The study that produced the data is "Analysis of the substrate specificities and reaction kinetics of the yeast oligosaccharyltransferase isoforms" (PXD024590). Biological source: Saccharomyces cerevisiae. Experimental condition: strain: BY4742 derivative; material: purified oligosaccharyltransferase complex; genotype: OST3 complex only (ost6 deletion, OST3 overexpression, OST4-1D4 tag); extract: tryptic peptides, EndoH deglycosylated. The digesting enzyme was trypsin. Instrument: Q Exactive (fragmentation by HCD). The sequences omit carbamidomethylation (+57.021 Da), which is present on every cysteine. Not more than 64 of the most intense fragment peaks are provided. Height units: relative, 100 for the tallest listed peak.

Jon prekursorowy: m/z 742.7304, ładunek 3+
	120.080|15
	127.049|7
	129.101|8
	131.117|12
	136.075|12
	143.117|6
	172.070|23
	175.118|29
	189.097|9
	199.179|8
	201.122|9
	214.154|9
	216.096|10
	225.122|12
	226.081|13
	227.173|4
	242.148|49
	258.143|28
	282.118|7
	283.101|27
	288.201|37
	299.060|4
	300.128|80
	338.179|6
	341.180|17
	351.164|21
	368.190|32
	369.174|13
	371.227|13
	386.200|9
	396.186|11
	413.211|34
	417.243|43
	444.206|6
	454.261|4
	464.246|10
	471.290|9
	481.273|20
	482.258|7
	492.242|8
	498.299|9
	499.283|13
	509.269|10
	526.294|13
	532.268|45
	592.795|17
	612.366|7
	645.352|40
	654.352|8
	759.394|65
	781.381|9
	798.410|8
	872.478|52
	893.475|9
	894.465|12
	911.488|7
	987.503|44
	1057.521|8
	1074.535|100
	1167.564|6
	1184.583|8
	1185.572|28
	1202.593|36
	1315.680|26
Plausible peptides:
  GNQILQSGILQSDLNLDELR | 99%
Mods: none; Elemental formula: C94H160N28O34; Calculated monoisotopic mass: 2225.1652 Da; Mass error: +1.9 ppm; Bond coverage: 17 of 19; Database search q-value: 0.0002; Observed mass: 2225.169 Da; Order taken from the database: G1-N2, S7-G8
Peak labels:
172.070  b2
175.118  y1
199.179  IL-CO internal
214.154  QI-CO internal
216.096  QS internal
227.173  IL internal
242.148  QI internal
258.143  SGI internal
282.118  b3-H2O
283.101  b3-NH3
288.201  y2
300.128  b3
371.227  SGIL internal
386.200  LQSG internal
396.186  b4-NH3
413.211  b4
417.243  y3
444.206  LQSD internal
498.299  a5
509.269  b5-NH3
526.294  b5
532.268  y4
592.795  y10-H2O 2+
645.352  y5
654.352  b6
759.394  y6
781.381  b8-NH3
798.410  b8
872.478  y7
893.475  b9-H2O
894.465  b9-NH3
911.488  b9
987.503  y8
1074.535  y9
1184.583  y10-H2O
1185.572  y10-NH3
1202.593  y10
1315.680  y11